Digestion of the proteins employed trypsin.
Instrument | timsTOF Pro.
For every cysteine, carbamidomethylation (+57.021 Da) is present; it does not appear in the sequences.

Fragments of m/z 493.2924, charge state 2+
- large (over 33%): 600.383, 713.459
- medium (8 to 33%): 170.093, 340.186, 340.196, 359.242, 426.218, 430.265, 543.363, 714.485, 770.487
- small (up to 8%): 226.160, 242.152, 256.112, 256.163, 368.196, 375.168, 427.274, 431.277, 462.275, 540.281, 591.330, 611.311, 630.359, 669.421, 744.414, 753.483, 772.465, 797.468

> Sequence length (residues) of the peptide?
The peptide has 11 residues.

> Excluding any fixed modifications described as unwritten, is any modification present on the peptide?
Modifications to report: none.

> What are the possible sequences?
GGTGLGLAIAR
Certainty: 99%

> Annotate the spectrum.
y3: 359.242
y5: 543.363
y6: 600.383
y7: 713.459
y8: 770.487
y9-H2O++: 427.274
b5-H2O: 368.196
int(GLA): 242.152

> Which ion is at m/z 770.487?
The peak at m/z 770.487 is assigned to y8, which represents the last 8 residues (GLGLAIAR), charge 1+.

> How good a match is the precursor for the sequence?
Computed m/z 493.2931, giving -1.4 ppm error.